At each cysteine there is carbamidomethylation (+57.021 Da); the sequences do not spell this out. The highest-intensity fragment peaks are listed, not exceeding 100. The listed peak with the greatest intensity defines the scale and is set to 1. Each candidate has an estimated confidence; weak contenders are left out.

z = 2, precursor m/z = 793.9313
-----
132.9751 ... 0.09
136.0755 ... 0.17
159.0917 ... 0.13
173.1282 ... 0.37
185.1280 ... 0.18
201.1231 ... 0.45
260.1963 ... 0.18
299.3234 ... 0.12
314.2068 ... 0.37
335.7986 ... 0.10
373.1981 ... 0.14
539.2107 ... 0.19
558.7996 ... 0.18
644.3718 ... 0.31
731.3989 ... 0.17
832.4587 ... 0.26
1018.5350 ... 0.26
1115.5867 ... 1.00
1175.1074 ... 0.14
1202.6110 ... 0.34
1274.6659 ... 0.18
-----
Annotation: {"260.1963": "y2", "644.3718": "y5", "832.4587": "y7", "1018.5350": "y8", "1115.5867": "y9", "1202.6110": "y10", "201.1231": "b2", "314.2068": "b3", "173.1282": "a2", "185.1280": "int LA", "159.0917": "imm(W)"}
Candidate: SLLASPWTSPTWLK
P(correct): 99%
Modified residues: none
Elemental formula: C76H115N17O20
Monoisotopic mass: 1585.8504 Da
Precursor error: -1.5 ppm
Intensity explained: 72%
Cleavages seen: 8 of 13
Measured neutral mass: 1585.848 Da
Stretches of unproven order: S1-L2, T8-S9, P10-W12, L13-K14

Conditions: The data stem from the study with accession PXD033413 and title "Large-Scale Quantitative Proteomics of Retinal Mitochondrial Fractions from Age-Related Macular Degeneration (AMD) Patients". Sample source (organism): Homo sapiens. The sample: material: retinal pigment epithelium, organelle-enriched fraction; clinical group: no AMD (Minnesota Grading System stage 1). The protease here was trypsin. Measurements were performed with Orbitrap Fusion Lumos as the instrument.